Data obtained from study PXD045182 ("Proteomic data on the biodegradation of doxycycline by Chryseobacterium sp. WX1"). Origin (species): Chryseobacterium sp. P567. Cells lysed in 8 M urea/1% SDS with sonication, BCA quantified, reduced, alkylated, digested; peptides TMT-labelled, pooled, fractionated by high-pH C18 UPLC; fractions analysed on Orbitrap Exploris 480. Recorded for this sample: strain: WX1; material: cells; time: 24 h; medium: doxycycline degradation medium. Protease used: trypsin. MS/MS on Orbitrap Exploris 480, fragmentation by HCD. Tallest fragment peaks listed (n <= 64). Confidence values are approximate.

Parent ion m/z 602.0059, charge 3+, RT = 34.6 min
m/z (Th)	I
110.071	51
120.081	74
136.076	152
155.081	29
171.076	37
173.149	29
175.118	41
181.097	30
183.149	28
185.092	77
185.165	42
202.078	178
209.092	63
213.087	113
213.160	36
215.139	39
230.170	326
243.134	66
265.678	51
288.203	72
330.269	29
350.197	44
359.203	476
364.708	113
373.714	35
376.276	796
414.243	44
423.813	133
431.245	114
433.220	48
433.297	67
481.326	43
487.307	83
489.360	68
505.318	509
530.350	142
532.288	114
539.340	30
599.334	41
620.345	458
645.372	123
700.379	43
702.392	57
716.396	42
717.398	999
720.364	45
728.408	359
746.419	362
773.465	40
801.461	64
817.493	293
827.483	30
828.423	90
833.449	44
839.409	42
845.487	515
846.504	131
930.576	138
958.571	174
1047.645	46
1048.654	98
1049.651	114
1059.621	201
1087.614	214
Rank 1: RFEVLTVLEPDEK[TMT6plex] [0.99]
Modifications: a TMT 6/10/11-plex tag on K13 | Matched intensity: 76% | Cleavages seen: 10 of 12 | Protein match: ATP-dependent Clp protease ATP-binding subunit (EU348_11715, A0A411DN71) | Position in protein: 341-353 | Observed mass: 1802.996 Da | Order not shown by the fragments: R1-E3
Annotated peaks:
376.28 → y_1
505.32 → y_2
620.35 → y_3
717.40 → y_4
359.20 → y_4^2
433.22 → b_3
532.29 → b_4
645.37 → b_5
746.42 → b_6
373.71 → b_6^2
845.49 → b_7
958.57 → b_8
1087.61 → b_9
487.31 → y_2-18
350.20 → y_4-18^2
828.42 → y_5-18
728.41 → b_6-18
364.71 → b_6-18^2
827.48 → b_7-18
414.24 → b_7-18^2
817.49 → a_7
930.58 → a_8
1059.62 → a_9
185.09 → int(PD-28)
185.17 → int(VL-28)
213.09 → int(PD)
213.16 → int(VL)
215.14 → int(LT)
243.13 → int(LE)
120.08 → F immonium
230.17 → tag ion